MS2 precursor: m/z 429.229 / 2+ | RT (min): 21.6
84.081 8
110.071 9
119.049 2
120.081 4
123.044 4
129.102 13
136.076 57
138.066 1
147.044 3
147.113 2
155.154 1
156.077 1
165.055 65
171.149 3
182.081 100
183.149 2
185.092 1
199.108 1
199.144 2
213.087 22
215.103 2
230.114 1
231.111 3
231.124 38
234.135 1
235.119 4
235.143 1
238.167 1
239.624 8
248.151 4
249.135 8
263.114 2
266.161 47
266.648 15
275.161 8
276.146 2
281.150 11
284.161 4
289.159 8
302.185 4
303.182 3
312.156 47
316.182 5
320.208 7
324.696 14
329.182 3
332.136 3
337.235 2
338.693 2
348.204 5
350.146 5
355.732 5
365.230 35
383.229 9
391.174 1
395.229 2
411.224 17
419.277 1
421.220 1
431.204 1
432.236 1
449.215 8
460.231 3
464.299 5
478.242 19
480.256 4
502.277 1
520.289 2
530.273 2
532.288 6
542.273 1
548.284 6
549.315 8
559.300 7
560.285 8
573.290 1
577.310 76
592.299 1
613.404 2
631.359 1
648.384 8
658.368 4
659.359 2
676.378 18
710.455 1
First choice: KHPDVVY
Match confidence: more likely than not
Neutral mass: 856.443 Da
Labelled peaks:
mz,ion
84.081,imm. K-NH3
110.071,imm. H
136.076,imm. Y
171.149,VV-CO internal
182.081,y1
185.092,PD-CO internal
199.144,VV internal
213.087,PD internal
215.103,DV internal
231.111,b4-NH3 2+
235.119,HP internal
238.167,a2
239.624,b4 2+
248.151,b2-H2O
249.135,b2-NH3
266.161,b2
281.150,y2
289.159,b5 2+
312.156,PDV internal
338.693,b6 2+
350.146,HPD internal
411.224,PDVV internal
449.215,HPDV internal
460.231,b4-H2O
478.242,b4
549.315,a5
559.300,b5-H2O
560.285,b5-NH3
577.310,b5
592.299,y5
648.384,a6
658.368,b6-H2O
676.378,b6

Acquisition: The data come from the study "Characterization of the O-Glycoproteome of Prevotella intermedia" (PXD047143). Sample origin: Prevotella intermedia ATCC 25611 = DSM 20706. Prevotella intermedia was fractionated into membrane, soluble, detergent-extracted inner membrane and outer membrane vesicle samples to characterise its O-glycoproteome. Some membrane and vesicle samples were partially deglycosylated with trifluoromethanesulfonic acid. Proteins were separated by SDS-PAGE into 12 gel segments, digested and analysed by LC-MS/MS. Recorded for this sample: strain: ATCC 25611. The protease used was trypsin. Recorded on Orbitrap Fusion Lumos.